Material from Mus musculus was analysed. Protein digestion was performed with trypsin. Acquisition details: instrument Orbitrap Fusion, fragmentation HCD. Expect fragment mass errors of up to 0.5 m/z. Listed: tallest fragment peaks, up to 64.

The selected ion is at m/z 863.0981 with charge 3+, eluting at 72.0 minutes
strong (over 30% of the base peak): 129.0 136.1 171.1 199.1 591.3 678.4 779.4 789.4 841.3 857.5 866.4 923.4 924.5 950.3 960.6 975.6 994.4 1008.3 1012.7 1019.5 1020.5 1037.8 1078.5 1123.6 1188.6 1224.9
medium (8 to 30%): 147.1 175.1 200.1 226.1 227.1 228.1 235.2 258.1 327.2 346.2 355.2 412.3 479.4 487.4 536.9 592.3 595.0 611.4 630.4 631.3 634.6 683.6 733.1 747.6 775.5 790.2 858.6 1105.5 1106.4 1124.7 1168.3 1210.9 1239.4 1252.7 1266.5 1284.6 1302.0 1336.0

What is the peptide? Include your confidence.
VVAGVLHLGNIDFEEAGSTSGGCNLK
Estimated probability: 99%

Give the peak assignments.
923.4,y10
129.0,y1-18
171.1,a2
678.4,y7
1123.6,y12
1188.6,b12
924.5,y10 iso1
994.4,y11
789.4,b8
199.1,b2
866.4,y9
591.3,y6
779.4,y8
960.6,b10
857.5,p-18^3
1124.7,y12 iso1
327.2,b4
733.1,b14^2
1106.4,y12-17
1105.5,y12-18
147.1,y1
1252.7,y13
595.0,b12^2
592.3,y6 iso1

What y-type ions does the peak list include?
y1, y6, y7, y8, y9, y10, y11, y12 and y13.